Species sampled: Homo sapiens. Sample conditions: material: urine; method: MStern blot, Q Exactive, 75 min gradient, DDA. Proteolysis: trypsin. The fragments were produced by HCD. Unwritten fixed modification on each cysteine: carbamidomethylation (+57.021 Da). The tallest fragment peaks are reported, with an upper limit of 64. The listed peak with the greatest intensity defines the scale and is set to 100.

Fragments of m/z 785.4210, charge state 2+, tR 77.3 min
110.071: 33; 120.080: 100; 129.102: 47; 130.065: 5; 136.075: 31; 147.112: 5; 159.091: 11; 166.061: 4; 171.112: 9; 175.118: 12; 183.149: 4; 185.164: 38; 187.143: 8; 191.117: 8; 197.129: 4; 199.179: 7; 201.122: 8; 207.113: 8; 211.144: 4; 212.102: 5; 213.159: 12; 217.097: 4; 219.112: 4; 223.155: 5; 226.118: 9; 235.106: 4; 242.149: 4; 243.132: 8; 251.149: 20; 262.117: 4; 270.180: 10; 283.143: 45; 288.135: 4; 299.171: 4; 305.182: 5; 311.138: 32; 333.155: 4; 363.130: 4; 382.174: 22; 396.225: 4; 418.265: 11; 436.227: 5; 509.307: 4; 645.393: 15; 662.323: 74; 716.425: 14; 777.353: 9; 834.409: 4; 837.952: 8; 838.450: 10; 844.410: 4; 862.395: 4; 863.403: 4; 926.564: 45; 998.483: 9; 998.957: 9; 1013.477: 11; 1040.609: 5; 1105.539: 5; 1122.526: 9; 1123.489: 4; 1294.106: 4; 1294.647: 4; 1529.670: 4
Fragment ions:
m/z 147.112: y1 +K
m/z 305.182: y3 +TG
m/z 418.265: y4 +L
m/z 645.393: y7 +GGL
m/z 716.425: y8 +A
m/z 926.564: y10 +PL
m/z 311.138: b2 +FY
m/z 382.174: b3 +A
m/z 129.102: y1-H2O
m/z 283.143: a2
m/z 242.149: internal LAG
m/z 299.171: internal LAGG
m/z 396.225: internal PLAGG
m/z 509.307: internal PLAGGL
m/z 120.080: F immonium
m/z 136.075: Y immonium
Candidates: {"FYAFN[Deamidated]PLAGGLLTGK": "low", "FYAFNPLAGGLLTGK selected as M+1": "low"}
A deamidated peptide is hard to tell from a heavier isotope of the unmodified one.
Organism: Homo sapiens